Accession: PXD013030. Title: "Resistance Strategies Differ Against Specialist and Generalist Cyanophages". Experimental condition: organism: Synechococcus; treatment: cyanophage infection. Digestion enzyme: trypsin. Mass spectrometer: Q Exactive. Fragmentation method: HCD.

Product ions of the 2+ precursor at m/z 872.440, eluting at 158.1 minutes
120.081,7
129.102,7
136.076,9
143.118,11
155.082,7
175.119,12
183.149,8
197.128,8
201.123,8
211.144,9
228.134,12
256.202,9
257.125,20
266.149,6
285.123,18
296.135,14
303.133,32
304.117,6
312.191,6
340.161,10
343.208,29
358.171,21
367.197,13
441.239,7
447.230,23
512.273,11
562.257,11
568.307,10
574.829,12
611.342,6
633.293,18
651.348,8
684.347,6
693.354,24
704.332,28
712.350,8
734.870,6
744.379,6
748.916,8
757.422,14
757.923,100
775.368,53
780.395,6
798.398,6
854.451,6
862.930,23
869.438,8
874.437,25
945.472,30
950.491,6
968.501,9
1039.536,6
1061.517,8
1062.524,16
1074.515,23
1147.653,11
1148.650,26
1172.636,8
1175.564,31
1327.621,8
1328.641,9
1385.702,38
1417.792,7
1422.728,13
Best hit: [+42.0106]-SKTPLTEAVAAADSQGR
Match confidence: 75%
Alternative assignments: SK[+42.0106]TPLTEAVAAADSQGR (confidence 15%)
The doubt is over which residue is modified.
Measured neutral mass: 1742.865 Da
Peak annotations, taking the likeliest candidate: 175.12 = y1, 312.19 = int. TPL, 447.23 = y4, 512.27 = b10-NH3++, 562.26 = y5, 611.34 = int. PLTEAV, 633.29 = y6, 693.35 = y14++, 704.33 = y7, 734.87 = y15-H2O++, 775.37 = y8, 874.44 = y9, 945.47 = y10, 1074.52 = y11, 1175.56 = y12, 1385.70 = y14